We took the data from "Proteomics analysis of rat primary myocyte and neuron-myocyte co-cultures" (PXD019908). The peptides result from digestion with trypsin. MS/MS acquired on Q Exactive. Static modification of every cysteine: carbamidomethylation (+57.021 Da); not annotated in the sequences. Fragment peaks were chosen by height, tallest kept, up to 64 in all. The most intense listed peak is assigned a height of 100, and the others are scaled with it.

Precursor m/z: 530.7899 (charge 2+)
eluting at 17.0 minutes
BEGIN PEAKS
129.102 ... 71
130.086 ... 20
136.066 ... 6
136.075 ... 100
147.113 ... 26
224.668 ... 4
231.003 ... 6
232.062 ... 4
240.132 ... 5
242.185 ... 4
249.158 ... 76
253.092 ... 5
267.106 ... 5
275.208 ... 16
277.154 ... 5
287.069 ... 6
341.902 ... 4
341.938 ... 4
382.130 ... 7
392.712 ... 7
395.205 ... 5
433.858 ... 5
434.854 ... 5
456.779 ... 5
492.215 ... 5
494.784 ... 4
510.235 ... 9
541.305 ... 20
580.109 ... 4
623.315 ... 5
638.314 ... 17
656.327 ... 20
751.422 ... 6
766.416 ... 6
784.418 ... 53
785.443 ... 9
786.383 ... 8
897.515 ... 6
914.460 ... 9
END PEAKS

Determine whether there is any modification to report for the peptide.
No, there is none to report.

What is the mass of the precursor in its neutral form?
1059.565 Da, i.e. (m/z − 1.00728) × 2.

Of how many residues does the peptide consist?
Residue count: 8.

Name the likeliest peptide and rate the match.
YLKDHEKK (prob. 0.99)

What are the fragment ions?
immonium Y (136.075), a2 (249.158), y1-18 (129.102), y6 (784.418), y1 (147.113), y4 (541.305), y1-17 (130.086), y5 (656.327), y5-18 (638.314), y2 (275.208), b7 (914.460), b6 (786.383), y6^2 (392.712), y7 (897.515), y6-18 (766.416), b2 (277.154), internal-HEK (395.205), internal-HE (267.106), internal-DH (253.092), internal-LK (242.185)

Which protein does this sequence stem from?
Mitochondrial adenyl nucleotide antiporter SLC25A24 (Slc25a24, B1WC67), residues 83 to 90.

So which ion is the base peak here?
m/z 136.075, ion immonium Y, the immonium ion of tyrosine.

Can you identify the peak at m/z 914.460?
m/z 914.460 is labelled b7, which refers to the first 7 residues (YLKDHEK), charge 1+.

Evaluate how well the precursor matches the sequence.
The m/z should be 530.7929 in theory, so the error is -5.7 ppm.